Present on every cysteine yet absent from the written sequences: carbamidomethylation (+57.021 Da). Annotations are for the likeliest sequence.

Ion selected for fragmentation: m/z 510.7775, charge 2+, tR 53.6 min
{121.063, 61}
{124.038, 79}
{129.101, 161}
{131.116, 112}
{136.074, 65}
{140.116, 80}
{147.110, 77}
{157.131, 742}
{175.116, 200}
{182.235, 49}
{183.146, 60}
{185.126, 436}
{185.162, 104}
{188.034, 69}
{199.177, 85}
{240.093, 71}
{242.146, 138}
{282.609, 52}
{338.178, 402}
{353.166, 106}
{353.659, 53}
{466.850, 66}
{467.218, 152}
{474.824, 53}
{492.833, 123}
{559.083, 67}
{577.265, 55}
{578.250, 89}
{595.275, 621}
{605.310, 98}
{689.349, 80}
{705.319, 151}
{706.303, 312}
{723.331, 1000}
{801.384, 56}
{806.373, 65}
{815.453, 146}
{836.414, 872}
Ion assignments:
ion	m/z
imm(Y)	136.074
a2	157.131
y1	175.116
b2	185.126
int IQ	242.146
y2	338.178
y5-H2O^2	353.166
y5-NH3^2	353.659
y3	467.218
y4-H2O	577.265
y4-NH3	578.250
y4	595.275
y5-H2O	705.319
y5-NH3	706.303
y5	723.331
y6	836.414
Possible identities:
  ALIQQEYR (high, 99%)
Mass error: +0.4 ppm
Matched intensity: 75%
Bond coverage: 6 of 7
Observed mass: 1019.540 Da

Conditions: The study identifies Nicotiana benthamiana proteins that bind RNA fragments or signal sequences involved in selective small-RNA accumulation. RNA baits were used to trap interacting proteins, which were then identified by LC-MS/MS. RNA-centric pull-down of plant proteins with RNA fragment baits; proteomic LC-MS/MS on an Orbitrap Exploris 480. The sample: organism: Nicotiana benthamiana. The enzyme used for digestion was trypsin. Spectra from Orbitrap Exploris 480, fragmentation method HCD.